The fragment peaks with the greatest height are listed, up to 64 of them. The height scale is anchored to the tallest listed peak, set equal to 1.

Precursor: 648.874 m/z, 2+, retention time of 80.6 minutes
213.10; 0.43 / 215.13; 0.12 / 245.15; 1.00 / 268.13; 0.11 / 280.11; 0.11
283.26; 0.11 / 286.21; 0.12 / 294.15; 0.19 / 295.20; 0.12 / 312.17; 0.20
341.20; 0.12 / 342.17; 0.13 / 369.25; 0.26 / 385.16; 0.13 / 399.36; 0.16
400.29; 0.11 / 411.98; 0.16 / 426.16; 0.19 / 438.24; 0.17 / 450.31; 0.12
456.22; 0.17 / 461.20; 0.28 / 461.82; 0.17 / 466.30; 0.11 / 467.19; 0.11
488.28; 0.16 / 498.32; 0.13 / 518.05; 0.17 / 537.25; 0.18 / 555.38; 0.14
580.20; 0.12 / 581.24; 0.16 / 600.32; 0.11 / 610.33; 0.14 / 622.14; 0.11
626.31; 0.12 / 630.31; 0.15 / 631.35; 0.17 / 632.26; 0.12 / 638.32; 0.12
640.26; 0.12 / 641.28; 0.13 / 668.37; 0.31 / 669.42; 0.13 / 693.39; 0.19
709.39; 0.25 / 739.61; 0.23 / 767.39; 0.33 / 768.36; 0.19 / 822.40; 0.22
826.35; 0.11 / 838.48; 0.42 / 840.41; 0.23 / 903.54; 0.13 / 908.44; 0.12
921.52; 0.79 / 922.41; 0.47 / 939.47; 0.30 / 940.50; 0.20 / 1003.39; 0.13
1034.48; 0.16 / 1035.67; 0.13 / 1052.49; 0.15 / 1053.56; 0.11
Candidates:
- VIEGGPDVATILL (99%)
Modifications: none | Formula: C59H101N13O19 | Calculated mass: 1295.7337 Da | Intensity explained: 46% | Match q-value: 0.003 | Measured neutral mass: 1295.733 Da | Peptide ends: one end was not made by the enzyme
Peak identities:
245.15 → y2
921.52 → b10-H2O
922.41 → b10-H2O iso1
213.10 → b2
838.48 → b9
767.39 → b8
668.37 → b7
939.47 → b10
940.50 → b10 iso1
768.36 → b8 iso1
438.24 → b5-H2O
456.22 → b5
1034.48 → b11-H2O
399.36 → b4
1052.49 → b11
1035.67 → b11-H2O iso1
342.17 → b3
669.42 → b7 iso1
1053.56 → b11 iso1

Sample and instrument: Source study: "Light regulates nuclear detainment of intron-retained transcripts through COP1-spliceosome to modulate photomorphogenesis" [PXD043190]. The analysed material came from Arabidopsis thaliana. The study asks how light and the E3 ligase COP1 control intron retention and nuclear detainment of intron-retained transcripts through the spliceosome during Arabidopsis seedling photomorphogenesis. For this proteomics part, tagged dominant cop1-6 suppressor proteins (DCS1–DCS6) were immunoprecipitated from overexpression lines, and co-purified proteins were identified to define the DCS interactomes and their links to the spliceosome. Sample conditions: genotype: DCS5 overexpression (YFP tag); treatment: immunoprecipitation bait DCS5 (YFP tag). Protease: trypsin. Mass spectrometer: Orbitrap Fusion. Fragmentation method: HCD. Fragment tolerance: 0.5 m/z.